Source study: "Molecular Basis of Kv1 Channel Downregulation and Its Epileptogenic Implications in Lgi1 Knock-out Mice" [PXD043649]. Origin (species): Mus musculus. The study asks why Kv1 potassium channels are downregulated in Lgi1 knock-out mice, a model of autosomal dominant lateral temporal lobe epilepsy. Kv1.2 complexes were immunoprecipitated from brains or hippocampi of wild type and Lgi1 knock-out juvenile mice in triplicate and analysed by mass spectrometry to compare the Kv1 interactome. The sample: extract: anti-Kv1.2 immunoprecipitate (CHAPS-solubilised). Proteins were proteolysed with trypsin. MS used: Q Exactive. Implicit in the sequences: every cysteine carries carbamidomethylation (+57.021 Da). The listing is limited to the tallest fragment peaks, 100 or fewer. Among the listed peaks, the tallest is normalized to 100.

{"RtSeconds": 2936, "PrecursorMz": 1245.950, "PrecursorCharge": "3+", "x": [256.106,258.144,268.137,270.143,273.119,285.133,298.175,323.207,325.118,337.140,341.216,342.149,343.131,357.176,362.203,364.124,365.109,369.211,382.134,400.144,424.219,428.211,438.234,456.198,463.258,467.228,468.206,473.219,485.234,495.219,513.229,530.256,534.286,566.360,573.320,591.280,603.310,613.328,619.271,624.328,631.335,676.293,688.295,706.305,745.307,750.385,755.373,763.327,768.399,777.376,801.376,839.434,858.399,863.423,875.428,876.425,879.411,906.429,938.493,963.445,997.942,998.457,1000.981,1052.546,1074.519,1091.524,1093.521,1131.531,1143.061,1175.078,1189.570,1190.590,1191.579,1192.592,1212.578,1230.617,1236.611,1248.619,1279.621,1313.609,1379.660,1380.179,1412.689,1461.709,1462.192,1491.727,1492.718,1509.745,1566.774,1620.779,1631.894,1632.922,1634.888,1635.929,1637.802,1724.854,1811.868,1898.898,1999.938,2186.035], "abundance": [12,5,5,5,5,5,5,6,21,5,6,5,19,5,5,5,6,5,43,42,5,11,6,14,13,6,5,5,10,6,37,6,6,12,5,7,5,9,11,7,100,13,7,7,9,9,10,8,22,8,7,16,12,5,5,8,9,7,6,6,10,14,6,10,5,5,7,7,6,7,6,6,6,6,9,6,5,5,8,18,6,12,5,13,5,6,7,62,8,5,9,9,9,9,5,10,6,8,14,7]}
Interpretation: SVRQSSGLYSLSSVVSVTSSSQPVTCNVAHPATNTK
How sure: high, 99%
Alternative assignments: none found
Share of listed intensity explained: 41% | Backbone bonds with an ion: 20 of 35 | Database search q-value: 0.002 | Peptide ends: one end was not made by the enzyme | Order taken from the database: S1-L11, S16-V17, A32-T33, N34-K36
Annotated peaks: 258.144 = int SGL; 270.143 = int PAT; 298.175 = int PVT; 362.203 = y3; 485.234 = int PATNT; 534.286 = y5; 613.328 = y6-H2O; 624.328 = b12-H2O²⁺; 631.335 = y6; 750.385 = y7-H2O; 755.373 = y14²⁺; 768.399 = y7; 839.434 = y8; 906.429 = y17²⁺; 938.493 = y9; 1052.546 = y10; 1093.521 = y21²⁺; 1143.061 = y22²⁺; 1192.592 = y23²⁺; 1212.578 = y11; 1248.619 = b12-NH3; 1279.621 = y25²⁺; 1313.609 = y12; 1412.689 = y13; 1491.727 = y14-H2O; 1492.718 = y14-NH3; 1509.745 = y14; 1620.779 = y15-NH3; 1637.802 = y15; 1724.854 = y16; 1811.868 = y17; 1898.898 = y18; 1999.938 = y19; 2186.035 = y21